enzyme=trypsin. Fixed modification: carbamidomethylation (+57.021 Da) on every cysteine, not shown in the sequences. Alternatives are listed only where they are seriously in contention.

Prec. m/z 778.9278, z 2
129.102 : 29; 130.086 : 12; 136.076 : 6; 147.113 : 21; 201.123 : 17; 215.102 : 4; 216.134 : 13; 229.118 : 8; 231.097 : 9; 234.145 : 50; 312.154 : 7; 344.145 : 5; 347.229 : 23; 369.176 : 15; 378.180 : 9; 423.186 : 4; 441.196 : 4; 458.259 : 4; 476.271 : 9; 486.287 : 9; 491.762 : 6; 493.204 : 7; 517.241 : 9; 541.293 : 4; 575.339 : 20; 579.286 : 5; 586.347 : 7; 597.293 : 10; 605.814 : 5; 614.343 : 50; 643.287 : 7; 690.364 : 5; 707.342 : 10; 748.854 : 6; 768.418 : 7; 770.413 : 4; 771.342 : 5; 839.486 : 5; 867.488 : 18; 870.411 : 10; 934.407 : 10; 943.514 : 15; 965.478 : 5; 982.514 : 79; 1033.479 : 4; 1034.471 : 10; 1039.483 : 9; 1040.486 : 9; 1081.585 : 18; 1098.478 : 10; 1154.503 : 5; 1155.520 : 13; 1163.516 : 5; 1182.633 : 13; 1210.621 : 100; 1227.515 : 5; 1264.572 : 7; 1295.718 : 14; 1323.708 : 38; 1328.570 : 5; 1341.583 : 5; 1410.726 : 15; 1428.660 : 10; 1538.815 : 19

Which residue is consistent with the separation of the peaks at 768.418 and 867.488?
A difference of 99.070 is observed; it matches valine (V), residue mass 99.068.

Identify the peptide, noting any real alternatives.
RVVMQPGVDVEISK 99%

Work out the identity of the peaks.
129.102 is y1-H2O, 130.086 is y1-NH3, 147.113 is y1, 201.123 is int. IS, 215.102 is int. VD, 216.134 is y2-H2O, 229.118 is int. VE, 234.145 is y2, 344.145 is int. DVE, 347.229 is y3, 369.176 is int. PGVD, 458.259 is y4-H2O, 476.271 is y4, 486.287 is b4, 491.762 is b9++, 541.293 is b10++, 575.339 is y5, 586.347 is a5, 605.814 is b11++, 614.343 is b5, 690.364 is y6, 768.418 is b7, 770.413 is precursor-NH3++, 839.486 is a8, 867.488 is b8, 943.514 is y9, 965.478 is b9-NH3, 982.514 is b9, 1081.585 is b10, 1182.633 is a11, 1210.621 is b11, 1295.718 is a12, 1323.708 is b12, 1410.726 is b13

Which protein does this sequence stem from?
Large ribosomal subunit protein uL6 alpha-beta domain-containing protein (SMACR_04274, A0A8S9A2S4), residues 127 to 140.